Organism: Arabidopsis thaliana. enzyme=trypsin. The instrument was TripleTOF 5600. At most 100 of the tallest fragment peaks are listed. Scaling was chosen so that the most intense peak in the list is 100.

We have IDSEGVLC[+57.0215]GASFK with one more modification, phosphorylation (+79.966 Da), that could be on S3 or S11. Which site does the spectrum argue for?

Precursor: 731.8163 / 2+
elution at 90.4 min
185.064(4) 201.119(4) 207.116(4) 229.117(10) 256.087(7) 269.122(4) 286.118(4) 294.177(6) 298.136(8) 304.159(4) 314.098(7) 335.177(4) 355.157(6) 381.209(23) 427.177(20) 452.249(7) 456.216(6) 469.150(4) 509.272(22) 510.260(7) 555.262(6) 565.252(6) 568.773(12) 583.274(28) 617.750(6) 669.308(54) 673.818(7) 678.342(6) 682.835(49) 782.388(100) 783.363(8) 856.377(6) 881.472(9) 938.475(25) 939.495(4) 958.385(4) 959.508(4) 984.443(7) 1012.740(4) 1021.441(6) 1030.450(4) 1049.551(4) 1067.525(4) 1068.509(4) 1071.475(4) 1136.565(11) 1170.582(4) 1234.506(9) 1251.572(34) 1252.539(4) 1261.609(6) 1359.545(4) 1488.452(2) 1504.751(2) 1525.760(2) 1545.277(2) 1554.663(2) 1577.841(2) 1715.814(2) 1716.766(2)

It is on S3, making the peptide IDS[+79.9663]EGVLC[+57.0215]GASFK. The ion evidence from y6 at 669.308, y7 at 782.388 and y9 at 938.475 matches a modified S3 and not a modification on S11.

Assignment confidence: confident
Ion assignments: y7 (782.388) | y6 (669.308) | prec-H3PO4++ (682.835) | y12-H3PO4 (1251.572) | b6-H3PO4 (583.274) | y9 (938.475) | y3 (381.209) | y5 (509.272) | b4-H3PO4 (427.177) | y11-H3PO4++ (568.773) | b2 (229.117) | y8 (881.472) | y11 (1234.506) | b3-H3PO4 (298.136) | y4 (452.249) | b10-H3PO4 (984.443) | y2 (294.177) | b8-H3PO4 (856.377) | y10 (1067.525) | b11-H3PO4 (1071.475)